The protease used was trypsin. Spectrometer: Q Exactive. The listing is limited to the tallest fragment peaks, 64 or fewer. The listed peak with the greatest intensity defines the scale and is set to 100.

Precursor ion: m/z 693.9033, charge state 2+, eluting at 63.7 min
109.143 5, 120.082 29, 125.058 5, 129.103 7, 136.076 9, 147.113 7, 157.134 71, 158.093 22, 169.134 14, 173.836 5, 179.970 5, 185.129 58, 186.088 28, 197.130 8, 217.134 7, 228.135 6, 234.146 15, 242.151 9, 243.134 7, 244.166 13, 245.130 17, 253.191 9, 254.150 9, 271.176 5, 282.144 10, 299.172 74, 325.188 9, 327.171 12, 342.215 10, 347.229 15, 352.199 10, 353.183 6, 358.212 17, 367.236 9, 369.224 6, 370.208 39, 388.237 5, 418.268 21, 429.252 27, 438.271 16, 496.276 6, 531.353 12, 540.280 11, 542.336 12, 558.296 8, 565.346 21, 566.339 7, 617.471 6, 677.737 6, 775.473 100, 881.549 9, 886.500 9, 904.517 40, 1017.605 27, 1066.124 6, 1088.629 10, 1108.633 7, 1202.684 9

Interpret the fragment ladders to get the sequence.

Precursor m/z 693.9033, charge 2+, neutral mass 1385.792 Da.

The y-ion series, read from the C-terminus, with a start of 19.018 (water plus a proton):
y1 147.113: +128.095 = K
y2 234.146: +87.033 = S
y3 347.229: +113.083 = L/I
y4 418.268: +71.039 = A
y5 531.353: +113.085 = L/I
y7 775.473: +244.120 = a gap, perhaps F + P, or L/I + M
y8 904.517: +129.044 = E
y9 1017.605: +113.088 = L/I
y10 1088.629: +71.024 = A
y11 1202.684: +114.055 = N
Remaining mass between the last y ion and MH+: 184.12 = a gap, perhaps A + L/I

b series, read from the N-terminus, beginning at a proton (1.007):
b2 185.129: +184.122 = a gap, perhaps A + L/I
b3 299.172: +114.043 = N
b4 370.208: +71.036 = A

Together the steps give <gap 184.122>NALE<gap 244.120>LALSK, with each open stretch written as its mass. I and L are not distinguished.

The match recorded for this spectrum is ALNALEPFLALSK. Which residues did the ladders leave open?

- AL: calculated 184.121, observed 184.122
- PF: calculated 244.121, observed 244.120
Its calculated mass is 1385.792 Da, and the precursor gives 1385.792.

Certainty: very strong
Assignments:
- F immonium, 120.08
- y1-H2O, 129.10
- y1, 147.11
- a2, 157.13
- int(NA-CO), 158.09
- b2, 185.13
- int(NA), 186.09
- int(PF-CO), 217.13
- int(LN), 228.14
- y2, 234.15
- int(LE), 243.13
- int(PF), 245.13
- a3, 271.18
- b3-NH3, 282.14
- b3, 299.17
- a4, 342.22
- y3, 347.23
- b4-H2O, 352.20
- b4-NH3, 353.18
- int(PFL), 358.21
- b4, 370.21
- y7 2+, 388.24
- y4, 418.27
- int(PFLA), 429.25
- y5, 531.35
- int(PFLAL), 542.34
- y7, 775.47
- y8-H2O, 886.50
- y8, 904.52
- y9, 1017.61
- y10, 1088.63
- y11, 1202.68